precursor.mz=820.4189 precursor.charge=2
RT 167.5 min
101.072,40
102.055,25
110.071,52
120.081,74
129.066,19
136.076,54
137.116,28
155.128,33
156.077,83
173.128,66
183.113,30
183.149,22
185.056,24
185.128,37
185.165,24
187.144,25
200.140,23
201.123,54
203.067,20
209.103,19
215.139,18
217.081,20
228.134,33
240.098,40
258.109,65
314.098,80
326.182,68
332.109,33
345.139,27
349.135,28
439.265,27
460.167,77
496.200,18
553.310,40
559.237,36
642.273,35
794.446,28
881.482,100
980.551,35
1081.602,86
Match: DSEQVTVSLQNLGIH (firm)
Intensity explained: 76%
Backbone bonds with an ion: 11 of 14
Source protein: ATP-dependent DNA helicase Q1 (RECQL, P46063)
Location: 326-340
Taxon: Homo sapiens
Order taken from the database: D1-S2, L9-Q10, G13-I14
Peak labels:
156.077: y1
326.182: y3
439.265: y4
553.310: y5
794.446: y7
881.482: y8
980.551: y9
1081.602: y10
203.067: b2
332.109: b3
460.167: b4
559.237: b5
185.056: b2-H2O
314.098: b3-H2O
642.273: b6-H2O
173.128: int VT-CO
183.113: int VT-H2O
200.140: int QV-CO
201.123: int VT
217.081: int SE
228.134: int QV
240.098: int EQ-H2O
258.109: int EQ
345.139: int SEQ
101.072: immonium Q
102.055: immonium E
110.071: immonium H

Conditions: The material is from Homo sapiens. Sample details: material: formalin-fixed paraffin-embedded tumor tissue; clinical group: diffuse large B-cell lymphoma; mixed: patient tumor and super-SILAC cell line standard; extract: tryptic peptides, strong anion exchange fractionation. Tandem mass spectra were obtained by HCD.